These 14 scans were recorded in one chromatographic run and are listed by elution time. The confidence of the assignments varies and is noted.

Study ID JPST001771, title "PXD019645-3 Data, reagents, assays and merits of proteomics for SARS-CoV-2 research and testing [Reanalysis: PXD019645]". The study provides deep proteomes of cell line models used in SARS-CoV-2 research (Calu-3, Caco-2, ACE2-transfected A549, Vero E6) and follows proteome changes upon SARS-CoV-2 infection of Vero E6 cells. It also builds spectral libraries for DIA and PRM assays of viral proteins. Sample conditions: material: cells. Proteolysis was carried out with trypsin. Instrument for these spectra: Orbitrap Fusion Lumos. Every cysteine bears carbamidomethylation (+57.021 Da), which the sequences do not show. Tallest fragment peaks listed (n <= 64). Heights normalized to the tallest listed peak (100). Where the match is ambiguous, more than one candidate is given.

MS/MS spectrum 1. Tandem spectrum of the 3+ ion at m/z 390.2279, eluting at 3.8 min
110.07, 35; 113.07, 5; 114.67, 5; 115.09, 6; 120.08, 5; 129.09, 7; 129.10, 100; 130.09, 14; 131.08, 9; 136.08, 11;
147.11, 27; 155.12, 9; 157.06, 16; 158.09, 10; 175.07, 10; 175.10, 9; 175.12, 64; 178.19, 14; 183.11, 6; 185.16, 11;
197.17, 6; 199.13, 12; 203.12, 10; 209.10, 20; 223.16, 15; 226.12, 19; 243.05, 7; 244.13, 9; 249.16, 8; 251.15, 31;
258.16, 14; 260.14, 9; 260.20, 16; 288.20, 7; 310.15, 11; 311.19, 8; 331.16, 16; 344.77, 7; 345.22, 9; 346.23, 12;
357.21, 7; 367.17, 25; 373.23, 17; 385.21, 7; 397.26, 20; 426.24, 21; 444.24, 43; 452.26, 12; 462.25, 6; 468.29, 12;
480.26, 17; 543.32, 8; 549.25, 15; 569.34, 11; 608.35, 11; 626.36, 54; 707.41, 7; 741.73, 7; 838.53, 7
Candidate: SDKLVGTAHLK (firm)
Chemical formula: C51H89N15O16; Precursor error: +0.6 ppm; Matched intensity: 50%; Cleavages seen: 8 of 10; Observed mass: 1167.662 Da; Residues whose order the peaks leave open: S1-K3
Matched peaks: 110.07 is Imm-H | 129.10 is y1-H2O | 130.09 is y1-NH3 | 147.11 is y1 | 175.07 is a2 | 199.13 is y3 2+ | 260.20 is y2 | 310.15 is int. TAH | 331.16 is b3 | 357.21 is int. DKL | 367.17 is int. GTAH | 397.26 is y3 | 426.24 is b4-H2O | 444.24 is b4 | 468.29 is y4 | 543.32 is b5 | 569.34 is y5 | 608.35 is y6-H2O | 626.36 is y6 | 707.41 is y7-H2O

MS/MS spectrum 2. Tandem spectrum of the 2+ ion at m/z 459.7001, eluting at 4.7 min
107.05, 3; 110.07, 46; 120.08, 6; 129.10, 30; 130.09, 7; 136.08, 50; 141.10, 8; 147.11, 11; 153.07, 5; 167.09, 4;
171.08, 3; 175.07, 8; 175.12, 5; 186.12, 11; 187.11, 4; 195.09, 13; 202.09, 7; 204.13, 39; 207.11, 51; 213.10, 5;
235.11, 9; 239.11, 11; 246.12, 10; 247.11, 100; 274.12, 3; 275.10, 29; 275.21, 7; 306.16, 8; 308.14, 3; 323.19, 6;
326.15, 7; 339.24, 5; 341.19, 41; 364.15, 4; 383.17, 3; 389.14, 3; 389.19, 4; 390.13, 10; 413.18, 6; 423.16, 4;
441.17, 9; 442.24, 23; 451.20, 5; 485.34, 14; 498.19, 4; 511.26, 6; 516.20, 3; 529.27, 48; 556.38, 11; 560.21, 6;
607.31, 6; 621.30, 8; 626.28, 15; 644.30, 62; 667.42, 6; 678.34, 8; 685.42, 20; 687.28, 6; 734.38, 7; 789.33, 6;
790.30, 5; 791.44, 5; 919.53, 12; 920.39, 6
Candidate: unknown
Observed mass: 917.386 Da

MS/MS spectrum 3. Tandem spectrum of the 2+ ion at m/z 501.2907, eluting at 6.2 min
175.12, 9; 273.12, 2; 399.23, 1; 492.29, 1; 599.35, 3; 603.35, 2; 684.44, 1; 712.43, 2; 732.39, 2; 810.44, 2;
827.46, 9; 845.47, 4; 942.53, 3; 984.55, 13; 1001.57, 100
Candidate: RIESLIDR (firm)
Chemical formula: C42H76N14O14; Precursor error: +0.3 ppm; Matched intensity: 90%; Cleavages seen: 6 of 7; Observed mass: 1000.567 Da; Residues whose order the peaks leave open: S4-L5
Matched peaks: 175.12 is y1 | 273.12 is y2-NH3 | 399.23 is b3 | 492.29 is precursor-H2O 2+ | 599.35 is b5 | 603.35 is y5 | 684.44 is a6 | 712.43 is b6 | 732.39 is y6 | 810.44 is b7-NH3 | 827.46 is b7 | 845.47 is y7 | 1001.57 is precursor

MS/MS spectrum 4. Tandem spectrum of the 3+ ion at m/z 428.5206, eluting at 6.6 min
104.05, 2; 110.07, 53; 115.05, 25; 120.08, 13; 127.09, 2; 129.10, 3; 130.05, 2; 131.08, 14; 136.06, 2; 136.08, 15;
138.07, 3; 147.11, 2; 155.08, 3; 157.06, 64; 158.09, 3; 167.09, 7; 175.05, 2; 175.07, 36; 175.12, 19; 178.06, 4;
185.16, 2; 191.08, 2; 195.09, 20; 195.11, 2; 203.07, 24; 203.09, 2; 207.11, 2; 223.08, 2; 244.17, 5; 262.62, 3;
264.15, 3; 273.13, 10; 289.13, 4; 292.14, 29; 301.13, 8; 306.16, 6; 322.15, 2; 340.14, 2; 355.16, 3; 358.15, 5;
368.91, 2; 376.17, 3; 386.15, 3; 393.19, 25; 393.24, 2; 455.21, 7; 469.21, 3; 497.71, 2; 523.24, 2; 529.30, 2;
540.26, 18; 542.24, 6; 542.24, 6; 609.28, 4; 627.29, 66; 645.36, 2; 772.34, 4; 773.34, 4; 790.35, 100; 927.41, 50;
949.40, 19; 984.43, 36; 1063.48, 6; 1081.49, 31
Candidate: SDPGHYSFSMR (firm)
Chemical formula: C55H78N16O18S; Precursor error: -0.1 ppm; Matched intensity: 76%; Cleavages seen: 9 of 10; Observed mass: 1282.540 Da; Residues whose order the peaks leave open: S1-D2
Matched peaks: 104.05 is Imm-M | 110.07 is Imm-H | 120.08 is Imm-F | 127.09 is int. PG-CO | 136.08 is Imm-Y | 155.08 is int. PG | 158.09 is y1-NH3 | 167.09 is int. GH-CO | 175.07 is a2 | 175.12 is y1 | 195.09 is int. GH | 203.07 is b2 | 273.13 is int. HY-CO | 289.13 is y2-NH3 | 292.14 is int. PGH | 301.13 is int. HY | 306.16 is y2 | 358.15 is int. GHY | 376.17 is y3-NH3 | 393.19 is y3 | 455.21 is y7-H2O 2+ | 540.26 is y4 | 542.24 is int. PGHYS | 609.28 is y5-H2O | 627.29 is y5 | 772.34 is y6-H2O | 790.35 is y6 | 927.41 is y7 | 984.43 is y8 | 1063.48 is y9-H2O | 1081.49 is y9

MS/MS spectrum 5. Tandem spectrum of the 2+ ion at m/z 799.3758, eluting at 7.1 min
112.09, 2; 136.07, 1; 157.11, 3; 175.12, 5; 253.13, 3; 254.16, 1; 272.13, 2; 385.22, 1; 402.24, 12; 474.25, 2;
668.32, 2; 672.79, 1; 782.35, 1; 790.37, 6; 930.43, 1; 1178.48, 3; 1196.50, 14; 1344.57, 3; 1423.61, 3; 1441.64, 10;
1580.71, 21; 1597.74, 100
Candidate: RPPGMEYSYDINR (good)
Chemical formula: C69H104N20O22S; Precursor error: +1.0 ppm; Matched intensity: 87%; Cleavages seen: 5 of 12; Observed mass: 1596.737 Da; Residues whose order the peaks leave open: P3-E6, Y7-D10, I11-N12
Matched peaks: 112.09 is Imm-R-NH3 | 136.07 is Imm-Y | 157.11 is y1-H2O | 175.12 is y1 | 254.16 is b2 | 272.13 is y2-NH3 | 385.22 is y3-NH3 | 402.24 is y3 | 668.32 is b6 | 672.79 is y11 2+ | 790.37 is precursor-H2O 2+ | 930.43 is y7 | 1178.48 is b10-H2O | 1196.50 is b10 | 1344.57 is y11 | 1423.61 is b12 | 1441.64 is y12 | 1597.74 is precursor

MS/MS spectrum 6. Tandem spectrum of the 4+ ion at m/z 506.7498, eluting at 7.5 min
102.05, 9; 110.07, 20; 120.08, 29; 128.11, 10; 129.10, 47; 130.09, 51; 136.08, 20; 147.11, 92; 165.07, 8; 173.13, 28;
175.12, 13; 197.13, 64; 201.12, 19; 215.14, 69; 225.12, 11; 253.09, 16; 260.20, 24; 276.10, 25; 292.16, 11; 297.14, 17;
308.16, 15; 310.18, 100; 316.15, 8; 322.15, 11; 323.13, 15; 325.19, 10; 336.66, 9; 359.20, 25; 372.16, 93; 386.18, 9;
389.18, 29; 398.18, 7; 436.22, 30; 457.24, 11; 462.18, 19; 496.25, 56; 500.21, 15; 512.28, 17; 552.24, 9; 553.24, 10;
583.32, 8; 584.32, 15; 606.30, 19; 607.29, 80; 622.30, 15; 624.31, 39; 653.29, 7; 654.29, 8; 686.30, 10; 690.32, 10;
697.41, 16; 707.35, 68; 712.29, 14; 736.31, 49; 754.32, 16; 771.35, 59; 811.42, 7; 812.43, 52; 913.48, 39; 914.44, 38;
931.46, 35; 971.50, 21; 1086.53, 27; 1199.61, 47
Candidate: GSHSLDDLLDRPGNSTPSR (tentative); else YTLHQNWARFSYFYK (speculative)
More than one sequence is compatible with the scan.
Observed mass: 2022.970 Da
Matched peaks, taking the likeliest candidate: 110.07 is Imm-H | 175.12 is y1 | 359.20 is y3 | 436.22 is b12 3+ | 712.29 is b7 | 931.46 is y17-H2O 2+ | 971.50 is y9 | 1086.53 is y10 | 1199.61 is y11

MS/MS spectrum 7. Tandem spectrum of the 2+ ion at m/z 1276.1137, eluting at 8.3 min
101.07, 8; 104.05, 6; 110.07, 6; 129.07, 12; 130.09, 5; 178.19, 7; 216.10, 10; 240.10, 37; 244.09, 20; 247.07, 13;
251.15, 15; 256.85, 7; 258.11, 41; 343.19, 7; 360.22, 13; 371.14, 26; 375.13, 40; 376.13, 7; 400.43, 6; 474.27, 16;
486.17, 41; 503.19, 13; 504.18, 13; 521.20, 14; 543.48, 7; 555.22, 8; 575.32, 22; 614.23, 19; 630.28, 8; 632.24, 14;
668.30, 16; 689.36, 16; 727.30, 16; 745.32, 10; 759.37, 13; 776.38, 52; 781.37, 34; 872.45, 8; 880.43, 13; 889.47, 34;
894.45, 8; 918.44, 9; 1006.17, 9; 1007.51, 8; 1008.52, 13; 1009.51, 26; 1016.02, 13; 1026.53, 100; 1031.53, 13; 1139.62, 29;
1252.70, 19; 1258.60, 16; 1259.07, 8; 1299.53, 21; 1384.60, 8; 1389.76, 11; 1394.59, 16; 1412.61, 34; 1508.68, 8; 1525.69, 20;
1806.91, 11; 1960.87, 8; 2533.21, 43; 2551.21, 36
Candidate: EQMDQISESNHLIHLSNTNNVK (firm)
Chemical formula: C105H171N33O39S; Precursor error: -0.2 ppm; Matched intensity: 76%; Cleavages seen: 14 of 21; Observed mass: 2550.213 Da; Residues whose order the peaks leave open: E1-Q2, M3-D4, S7-N10, N20-K22
Matched peaks: 101.07 is Imm-Q | 104.05 is Imm-M | 110.07 is Imm-H | 130.09 is y1-NH3 | 216.10 is int. NT | 240.10 is b2-H2O | 244.09 is int. DQ | 247.07 is int. MD | 251.15 is int. HL | 258.11 is b2 | 360.22 is y3 | 371.14 is b3-H2O | 375.13 is int. QMD | 474.27 is y4 | 486.17 is b4-H2O | 503.19 is int. QMDQ | 504.18 is b4 | 575.32 is y5 | 614.23 is b5-H2O | 632.24 is b5 | 689.36 is y6 | 727.30 is b6-H2O | 745.32 is b6 | 759.37 is y7-NH3 | 776.38 is y7 | 872.45 is y8-NH3 | 889.47 is y8 | 1008.52 is y9-H2O | 1009.51 is y9-NH3 | 1016.02 is y18-NH3 2+ | 1026.53 is y9 | 1139.62 is y10 | 1252.70 is y11 | 1299.53 is b11 | 1389.76 is y12 | 1394.59 is b12-H2O | 1412.61 is b12 | 1508.68 is b13-NH3 | 1525.69 is b13 | 1806.91 is y16 | 2551.21 is precursor

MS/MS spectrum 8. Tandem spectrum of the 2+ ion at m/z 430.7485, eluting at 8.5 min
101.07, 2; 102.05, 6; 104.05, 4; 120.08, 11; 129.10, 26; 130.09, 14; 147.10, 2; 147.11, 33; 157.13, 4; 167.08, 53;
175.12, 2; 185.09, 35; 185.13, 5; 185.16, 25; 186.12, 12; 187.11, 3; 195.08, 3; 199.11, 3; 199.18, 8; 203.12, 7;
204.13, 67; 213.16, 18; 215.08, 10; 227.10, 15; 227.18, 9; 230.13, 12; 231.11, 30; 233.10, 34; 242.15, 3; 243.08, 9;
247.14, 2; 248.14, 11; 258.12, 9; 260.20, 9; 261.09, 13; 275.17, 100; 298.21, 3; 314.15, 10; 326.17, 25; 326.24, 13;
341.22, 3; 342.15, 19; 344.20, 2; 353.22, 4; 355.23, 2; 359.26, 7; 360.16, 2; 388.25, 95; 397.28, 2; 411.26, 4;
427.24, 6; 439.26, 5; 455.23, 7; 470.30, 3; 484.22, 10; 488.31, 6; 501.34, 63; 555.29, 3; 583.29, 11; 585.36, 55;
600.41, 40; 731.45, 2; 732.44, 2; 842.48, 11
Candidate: EMVILAGK (firm)
Chemical formula: C38H69N9O11S; Precursor error: -1.5 ppm; Matched intensity: 63%; Cleavages seen: 7 of 7; Observed mass: 859.482 Da; Residues whose order the peaks leave open: none
Matched peaks: 102.05 is a1 | 104.05 is Imm-M | 129.10 is y1-H2O | 130.09 is y1-NH3 | 147.11 is y1 | 157.13 is int. LA-CO | 185.13 is int. LA | 185.16 is int. VI-CO | 186.12 is y2-H2O | 187.11 is y2-NH3 | 199.18 is int. IL-CO | 204.13 is y2 | 213.16 is int. VI | 227.18 is int. IL | 233.10 is a2 | 242.15 is int. LAG | 243.08 is b2-H2O | 261.09 is b2 | 275.17 is y3 | 298.21 is int. ILA | 326.24 is int. VIL | 342.15 is b3-H2O | 344.20 is int. MVI | 355.23 is int. ILAG | 360.16 is b3 | 388.25 is y4 | 397.28 is int. VILA | 455.23 is b4-H2O | 501.34 is y5 | 600.41 is y6 | 731.45 is y7

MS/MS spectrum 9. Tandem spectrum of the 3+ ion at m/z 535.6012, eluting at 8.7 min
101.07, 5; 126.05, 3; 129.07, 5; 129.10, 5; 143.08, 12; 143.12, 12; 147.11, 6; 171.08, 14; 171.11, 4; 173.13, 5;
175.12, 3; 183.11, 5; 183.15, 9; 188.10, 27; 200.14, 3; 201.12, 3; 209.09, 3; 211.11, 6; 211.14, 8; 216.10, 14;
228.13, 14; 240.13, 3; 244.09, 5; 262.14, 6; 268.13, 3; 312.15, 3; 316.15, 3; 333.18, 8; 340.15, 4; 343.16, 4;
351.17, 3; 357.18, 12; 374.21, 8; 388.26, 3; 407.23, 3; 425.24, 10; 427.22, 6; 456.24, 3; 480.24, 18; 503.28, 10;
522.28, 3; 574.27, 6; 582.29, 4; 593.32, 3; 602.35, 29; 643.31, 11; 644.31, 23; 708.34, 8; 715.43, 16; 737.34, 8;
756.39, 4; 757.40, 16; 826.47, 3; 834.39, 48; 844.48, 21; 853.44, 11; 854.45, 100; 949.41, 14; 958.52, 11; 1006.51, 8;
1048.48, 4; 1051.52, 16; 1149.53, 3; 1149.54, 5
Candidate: unknown
Observed mass: 1603.782 Da
Several fragments fit a peptide of similar m/z: NTPLYFADK, charge 2, m/z 534.77; its peaks: 147.11 is y1 | 216.10 is b2 | 262.14 is y2 | 333.18 is y3 | 480.24 is y4 | 643.31 is y5 | 756.39 is y6 | 853.44 is y7

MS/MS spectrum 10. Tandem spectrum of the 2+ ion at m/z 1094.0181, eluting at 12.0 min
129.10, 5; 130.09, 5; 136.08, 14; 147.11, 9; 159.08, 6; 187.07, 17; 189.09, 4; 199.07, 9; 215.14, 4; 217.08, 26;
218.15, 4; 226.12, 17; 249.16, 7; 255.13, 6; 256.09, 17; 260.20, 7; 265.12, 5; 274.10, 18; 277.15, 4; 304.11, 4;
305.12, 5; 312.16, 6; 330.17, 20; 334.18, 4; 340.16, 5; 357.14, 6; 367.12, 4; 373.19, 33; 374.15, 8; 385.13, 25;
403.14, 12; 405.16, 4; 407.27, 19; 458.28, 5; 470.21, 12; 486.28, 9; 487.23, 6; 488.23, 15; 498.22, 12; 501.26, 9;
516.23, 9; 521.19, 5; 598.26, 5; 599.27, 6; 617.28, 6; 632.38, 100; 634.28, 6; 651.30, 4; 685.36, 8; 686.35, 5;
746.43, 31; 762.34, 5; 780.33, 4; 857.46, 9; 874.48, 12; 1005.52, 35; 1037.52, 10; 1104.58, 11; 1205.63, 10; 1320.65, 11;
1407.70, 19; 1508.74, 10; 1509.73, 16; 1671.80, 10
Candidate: GESELYTSDTVMQNPQFIK (firm)
Chemical formula: C95H147N23O34S; Precursor error: +0.7 ppm; Matched intensity: 82%; Cleavages seen: 16 of 18; Observed mass: 2186.022 Da; Residues whose order the peaks leave open: G1-E2, P15-Q16
Matched peaks: 129.10 is y1-H2O | 130.09 is y1-NH3 | 136.08 is Imm-Y | 147.11 is y1 | 159.08 is a2 | 187.07 is b2 | 189.09 is int. TS | 199.07 is int. ES-H2O | 217.08 is int. ES | 226.12 is int. PQ | 249.16 is int. LY-CO | 256.09 is b3-H2O | 260.20 is y2 | 265.12 is int. YT | 274.10 is b3 | 277.15 is int. LY | 304.11 is int. TSD | 312.16 is int. SEL-H2O | 330.17 is int. SEL | 340.16 is int. QNP | 373.19 is int. PQF | 374.15 is int. MQN | 385.13 is b4-H2O | 403.14 is b4 | 405.16 is int. TSDT | 407.27 is y3 | 487.23 is int. NPQF | 488.23 is a5 | 498.22 is b5-H2O | 516.23 is b5 | 632.38 is y5 | 746.43 is y6 | 762.34 is b7-H2O | 780.33 is b7 | 857.46 is y7-NH3 | 874.48 is y7 | 1005.52 is y8 | 1104.58 is y9 | 1205.63 is y10 | 1320.65 is y11 | 1407.70 is y12 | 1508.74 is y13 | 1671.80 is y14

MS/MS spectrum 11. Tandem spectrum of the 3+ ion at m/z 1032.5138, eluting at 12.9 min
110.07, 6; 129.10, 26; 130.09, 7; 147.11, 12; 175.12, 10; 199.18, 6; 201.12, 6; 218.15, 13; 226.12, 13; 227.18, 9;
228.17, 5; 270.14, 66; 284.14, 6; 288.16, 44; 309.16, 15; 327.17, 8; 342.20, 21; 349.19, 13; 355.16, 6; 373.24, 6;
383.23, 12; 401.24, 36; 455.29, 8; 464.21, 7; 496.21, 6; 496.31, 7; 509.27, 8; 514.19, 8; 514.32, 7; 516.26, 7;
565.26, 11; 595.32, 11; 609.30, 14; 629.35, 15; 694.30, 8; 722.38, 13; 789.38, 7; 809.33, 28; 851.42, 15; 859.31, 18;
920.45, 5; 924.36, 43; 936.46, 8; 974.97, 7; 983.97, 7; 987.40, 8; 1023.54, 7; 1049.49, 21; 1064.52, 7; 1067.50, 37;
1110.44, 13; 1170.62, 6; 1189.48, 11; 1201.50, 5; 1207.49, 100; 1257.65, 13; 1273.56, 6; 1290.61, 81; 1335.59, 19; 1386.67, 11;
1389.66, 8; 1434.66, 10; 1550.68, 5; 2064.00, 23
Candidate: HTEQLLESEPQTVTLVPEQFSNANIDR (good)
Chemical formula: C133H211N37O48; Precursor error: -0.4 ppm; Matched intensity: 24%; Cleavages seen: 8 of 26; Observed mass: 3094.520 Da; Residues whose order the peaks leave open: H1-Q4, S8-E9, P10-V16, P17-F20, S21-D26
Matched peaks: 110.07 is Imm-H | 175.12 is y1 | 309.16 is int. PQT-H2O | 327.17 is int. PQT | 355.16 is int. EPQ | 496.21 is b4 | 609.30 is b5 | 722.38 is b6 | 789.38 is y7 | 851.42 is b7 | 920.45 is b8-H2O | 1049.49 is b9-H2O | 1067.50 is b9 | 1290.61 is y11

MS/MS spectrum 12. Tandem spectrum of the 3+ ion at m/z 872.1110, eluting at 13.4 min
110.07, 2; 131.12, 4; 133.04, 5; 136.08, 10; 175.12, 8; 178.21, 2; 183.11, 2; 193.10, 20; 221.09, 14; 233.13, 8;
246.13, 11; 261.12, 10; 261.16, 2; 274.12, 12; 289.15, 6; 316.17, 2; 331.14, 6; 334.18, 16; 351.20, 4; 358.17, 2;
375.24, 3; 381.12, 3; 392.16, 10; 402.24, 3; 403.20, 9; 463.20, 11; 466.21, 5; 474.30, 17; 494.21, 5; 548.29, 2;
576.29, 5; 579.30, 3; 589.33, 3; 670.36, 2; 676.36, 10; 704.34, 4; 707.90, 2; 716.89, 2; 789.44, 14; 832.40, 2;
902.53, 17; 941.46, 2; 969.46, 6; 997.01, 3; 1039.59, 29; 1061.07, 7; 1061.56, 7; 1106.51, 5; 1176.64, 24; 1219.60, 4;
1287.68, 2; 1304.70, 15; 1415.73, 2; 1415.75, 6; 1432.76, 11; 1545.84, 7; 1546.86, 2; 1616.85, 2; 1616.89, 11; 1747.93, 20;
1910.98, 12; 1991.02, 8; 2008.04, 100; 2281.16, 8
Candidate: GYLCLPYMALQQHHLLSDVTVR (firm)
Chemical formula: C117H184N32O32S2; Precursor error: -3.2 ppm; Matched intensity: 84%; Cleavages seen: 19 of 21; Observed mass: 2613.311 Da; Residues whose order the peaks leave open: G1-Y2, T20-V21
Matched peaks: 110.07 is Imm-H | 133.04 is Imm-C(cam) | 136.08 is Imm-Y | 175.12 is y1 | 193.10 is a2 | 221.09 is b2 | 233.13 is int. PY-CO | 246.13 is int. LC-CO | 261.12 is int. PY | 274.12 is int. LC | 316.17 is b3-H2O | 334.18 is b3 | 375.24 is y3 | 392.16 is int. PYM | 463.20 is int. PYMA | 466.21 is a4 | 474.30 is y4 | 494.21 is b4 | 576.29 is int. PYMAL | 589.33 is y5 | 676.36 is y6 | 704.34 is b6 | 716.89 is y12 2+ | 789.44 is y7 | 902.53 is y8 | 1039.59 is y9 | 1061.07 is y18 2+ | 1176.64 is y10 | 1287.68 is y11-NH3 | 1304.70 is y11 | 1415.73 is y12-NH3 | 1432.76 is y12 | 1545.84 is y13 | 1616.89 is y14 | 1747.93 is y15 | 1910.98 is y16 | 1991.02 is y17-NH3 | 2008.04 is y17 | 2281.16 is y19

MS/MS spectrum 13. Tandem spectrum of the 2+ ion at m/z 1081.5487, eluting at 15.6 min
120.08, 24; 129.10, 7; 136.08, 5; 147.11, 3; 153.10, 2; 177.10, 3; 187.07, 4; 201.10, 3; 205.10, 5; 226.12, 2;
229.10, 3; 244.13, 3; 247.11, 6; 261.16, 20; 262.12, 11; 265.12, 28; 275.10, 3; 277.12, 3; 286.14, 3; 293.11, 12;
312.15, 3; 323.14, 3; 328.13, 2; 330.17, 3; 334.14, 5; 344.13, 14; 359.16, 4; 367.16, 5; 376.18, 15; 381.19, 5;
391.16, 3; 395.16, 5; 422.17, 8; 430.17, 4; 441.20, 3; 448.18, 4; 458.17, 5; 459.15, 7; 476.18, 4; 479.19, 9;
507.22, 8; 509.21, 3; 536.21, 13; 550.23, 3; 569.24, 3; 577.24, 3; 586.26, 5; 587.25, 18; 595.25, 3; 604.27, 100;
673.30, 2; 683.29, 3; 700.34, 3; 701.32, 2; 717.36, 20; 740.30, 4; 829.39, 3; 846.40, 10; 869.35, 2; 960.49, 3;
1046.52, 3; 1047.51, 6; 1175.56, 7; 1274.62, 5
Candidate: no reliable match
Observed mass: 2161.083 Da

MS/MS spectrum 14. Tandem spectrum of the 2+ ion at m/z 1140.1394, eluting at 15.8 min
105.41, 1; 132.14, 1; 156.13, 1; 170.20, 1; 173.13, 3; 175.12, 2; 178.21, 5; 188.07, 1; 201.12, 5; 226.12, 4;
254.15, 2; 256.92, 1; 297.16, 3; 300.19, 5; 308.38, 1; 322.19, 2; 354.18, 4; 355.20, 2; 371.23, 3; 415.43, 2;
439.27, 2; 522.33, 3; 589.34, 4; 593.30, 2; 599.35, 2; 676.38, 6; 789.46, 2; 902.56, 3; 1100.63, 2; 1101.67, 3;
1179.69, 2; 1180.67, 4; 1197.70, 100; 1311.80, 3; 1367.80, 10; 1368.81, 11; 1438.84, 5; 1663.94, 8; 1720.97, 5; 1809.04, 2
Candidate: SLVATSGPQAGLPPTLLSPVAFR (firm)
Chemical formula: C104H171N27O30; Precursor error: -1.9 ppm; Matched intensity: 82%; Cleavages seen: 14 of 22; Observed mass: 2278.264 Da; Residues whose order the peaks leave open: S1-L2, T5-S6, P8-Q9, G11-L12, P14-L16, P19-A21
Matched peaks: 173.13 is a2 | 175.12 is y1 | 201.12 is b2 | 226.12 is int. PQ | 297.16 is int. PQA | 300.19 is b3 | 322.19 is y2 | 354.18 is int. GPQA | 355.20 is int. SPVA | 371.23 is b4 | 522.33 is int. PPTLL | 589.34 is y5 | 599.35 is y11 2+ | 676.38 is y6 | 789.46 is y7 | 1100.63 is y10 | 1179.69 is y11-H2O | 1180.67 is y11-NH3 | 1197.70 is y11 | 1367.80 is y13 | 1438.84 is y14 | 1663.94 is y16 | 1720.97 is y17